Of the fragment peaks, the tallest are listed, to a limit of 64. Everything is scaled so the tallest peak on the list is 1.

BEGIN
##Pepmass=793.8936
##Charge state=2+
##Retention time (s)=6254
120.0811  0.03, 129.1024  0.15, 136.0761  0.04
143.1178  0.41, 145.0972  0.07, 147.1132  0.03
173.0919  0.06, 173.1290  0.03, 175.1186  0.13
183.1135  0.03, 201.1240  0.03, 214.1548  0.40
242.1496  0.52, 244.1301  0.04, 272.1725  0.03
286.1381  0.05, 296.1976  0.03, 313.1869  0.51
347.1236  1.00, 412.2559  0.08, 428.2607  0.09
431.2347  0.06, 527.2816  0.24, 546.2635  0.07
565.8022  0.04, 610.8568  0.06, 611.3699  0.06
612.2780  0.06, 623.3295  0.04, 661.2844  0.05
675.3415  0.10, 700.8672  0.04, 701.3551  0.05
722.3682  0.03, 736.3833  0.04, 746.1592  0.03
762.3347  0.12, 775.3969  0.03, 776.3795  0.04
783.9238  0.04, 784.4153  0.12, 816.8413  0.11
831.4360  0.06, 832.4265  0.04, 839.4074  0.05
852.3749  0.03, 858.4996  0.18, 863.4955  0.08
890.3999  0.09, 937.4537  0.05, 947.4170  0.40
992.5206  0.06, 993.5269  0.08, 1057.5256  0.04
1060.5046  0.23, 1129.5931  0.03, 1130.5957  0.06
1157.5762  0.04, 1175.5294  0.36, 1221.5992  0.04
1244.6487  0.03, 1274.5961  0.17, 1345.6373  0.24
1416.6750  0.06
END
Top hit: [Carbamidomethyl]-LAAVDLGQTDDQQR
Reliability: good
PTMs: carbamidomethylation on the N-terminus; Molecular formula: C64H107N21O26; Monoisotopic mass: 1585.7696 Da; Bonds covered: 12 of 13; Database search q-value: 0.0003
Annotation:
- y1, 175.12
- y3, 431.23
- y4, 546.26
- y5, 661.28
- y6, 762.33
- y7, 890.40
- y8, 947.42
- y9, 1060.50
- y10, 1175.53
- y11, 1274.60
- y12, 1345.64
- y13, 1416.68
- b2, 242.15
- b3, 313.19
- b4, 412.26
- b5, 527.28
- a1, 143.12
- a2, 214.15
- int. AVD, 286.14

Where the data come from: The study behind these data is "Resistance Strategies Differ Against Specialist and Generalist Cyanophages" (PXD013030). Protease used: trypsin. These are HCD spectra acquired on Q Exactive.